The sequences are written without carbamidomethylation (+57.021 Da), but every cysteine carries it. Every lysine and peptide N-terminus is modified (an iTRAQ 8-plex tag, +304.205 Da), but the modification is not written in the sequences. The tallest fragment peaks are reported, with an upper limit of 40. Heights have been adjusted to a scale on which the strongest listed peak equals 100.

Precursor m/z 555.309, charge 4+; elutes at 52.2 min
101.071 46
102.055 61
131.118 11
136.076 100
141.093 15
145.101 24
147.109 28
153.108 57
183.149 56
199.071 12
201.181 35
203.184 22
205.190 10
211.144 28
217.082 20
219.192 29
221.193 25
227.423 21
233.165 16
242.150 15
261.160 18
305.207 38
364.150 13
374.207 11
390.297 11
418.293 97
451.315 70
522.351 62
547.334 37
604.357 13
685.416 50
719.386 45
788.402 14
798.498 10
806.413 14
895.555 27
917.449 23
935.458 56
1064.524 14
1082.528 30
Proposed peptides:
#1 LEGDSEFLQPLYAK (99%)
Molecular formula: C88[13C]14H160N22[15N]2O30
Explained intensity: 76%
Bond coverage: 12 of 13
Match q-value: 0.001
Precursor neutral mass: 2217.207 Da
Residues the ladder does not order: L8-Q9
Identified fragments: Imm-Y at 136.076, b1 at 418.293, y1 at 451.315, y2 at 522.351, Imm-E at 102.055, b6 at 935.458, int PL-28 at 183.149, y3 at 685.416, Imm-Q at 101.071, b4 at 719.386, b2 at 547.334, b7 at 1082.528, int PL at 211.144, y5 at 895.555, b6-18 at 917.449, int SE at 217.082, int FL at 261.160, int FL-28 at 233.165, int LQ at 242.150, b5 at 806.413, b5-18 at 788.402, b7-18 at 1064.524, b3 at 604.357, int SEF at 364.150, int SE-18 at 199.071, int PLY at 374.207, a1 at 390.297, y4 at 798.498

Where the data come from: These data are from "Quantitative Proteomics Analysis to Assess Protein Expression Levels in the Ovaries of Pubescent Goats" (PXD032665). The analysed material came from Capra hircus. Recorded for this sample: strain: Anhui white goat; material: ovary; itraq mix: prepubertal and pubertal ovaries. The digest was prepared with trypsin. Acquisition was done on Q Exactive HF.